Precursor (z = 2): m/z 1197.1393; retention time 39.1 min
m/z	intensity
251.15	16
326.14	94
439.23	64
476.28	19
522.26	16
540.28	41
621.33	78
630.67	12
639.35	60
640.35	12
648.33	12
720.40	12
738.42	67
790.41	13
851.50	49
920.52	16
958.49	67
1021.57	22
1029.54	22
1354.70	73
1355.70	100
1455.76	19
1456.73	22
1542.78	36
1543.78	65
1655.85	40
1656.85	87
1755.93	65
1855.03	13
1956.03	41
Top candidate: TSHITVVLSTPEVAPAAAGDSNKK
Probability correct: 99%
Mods: none
Formula: C103H173N29O36
Monoisotopic mass: 2392.2598 Da
Error: +1.8 ppm
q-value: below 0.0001
Measured neutral mass: 2392.264 Da
Order not fixed by the main ion series: T1-H3, P11-V13, P15-A16, G19-D20, S21-K24
Peak assignments:
internal-HI	251.15
b3	326.14
b4	439.23
y4	476.28
b5-H2O	522.26
b5	540.28
b6-H2O	621.33
b6	639.35
y6	648.33
b7-H2O	720.40
b7	738.42
y8	790.41
b8	851.50
b9-H2O	920.52
y10	958.49
b10-H2O	1021.57
y11	1029.54
y14	1354.70
y14 M+1	1355.70
y15	1455.76
y16	1542.78
y16 M+1	1543.78
y17	1655.85

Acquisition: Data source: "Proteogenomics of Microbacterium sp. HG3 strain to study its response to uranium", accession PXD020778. The sample was taken from Microbacterium sp. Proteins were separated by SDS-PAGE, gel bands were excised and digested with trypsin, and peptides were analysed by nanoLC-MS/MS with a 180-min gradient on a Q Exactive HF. The sample: strain: HG3. The peptides come from proteins digested with trypsin. The spectra were recorded on Q Exactive HF.